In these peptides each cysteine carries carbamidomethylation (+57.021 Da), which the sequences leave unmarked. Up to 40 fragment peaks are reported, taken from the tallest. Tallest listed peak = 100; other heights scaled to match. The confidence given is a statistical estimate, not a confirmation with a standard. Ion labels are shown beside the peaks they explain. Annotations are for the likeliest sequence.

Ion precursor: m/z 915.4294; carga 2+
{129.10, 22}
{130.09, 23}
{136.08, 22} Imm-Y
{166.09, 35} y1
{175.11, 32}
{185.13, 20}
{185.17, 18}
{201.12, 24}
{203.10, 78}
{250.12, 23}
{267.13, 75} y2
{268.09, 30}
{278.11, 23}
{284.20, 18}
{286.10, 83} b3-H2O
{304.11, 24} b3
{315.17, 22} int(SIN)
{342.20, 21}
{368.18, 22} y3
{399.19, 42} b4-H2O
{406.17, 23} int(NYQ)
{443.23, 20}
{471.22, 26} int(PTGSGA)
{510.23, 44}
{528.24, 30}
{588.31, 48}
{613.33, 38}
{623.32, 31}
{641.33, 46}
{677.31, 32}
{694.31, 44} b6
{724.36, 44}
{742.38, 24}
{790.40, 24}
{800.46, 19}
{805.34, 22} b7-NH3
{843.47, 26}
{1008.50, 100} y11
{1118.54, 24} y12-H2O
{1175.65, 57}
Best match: DTSINYQPTGSGAGITTF (confidence 90%)
PTMs: none
Mass error: -2.0 ppm
Share of listed intensity explained: 41%
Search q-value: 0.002
Protein's organism: Streptomyces rimosus
Measured neutral mass: 1828.844 Da
Peptide ends: one end was not made by the enzyme
Order taken from the database: D1-S3, I4-Y6, P8-I15

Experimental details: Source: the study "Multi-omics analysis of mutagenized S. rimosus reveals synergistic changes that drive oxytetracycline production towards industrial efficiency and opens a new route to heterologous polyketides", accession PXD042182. The sample under study is from Streptomyces rimosus subsp. rimosus. Sample details: material: cells. Proteins were digested with trypsin. Spectrometer: Q Exactive HF. Processing: isotope clusters collapsed and converted to charge 1; other peaks left as measured.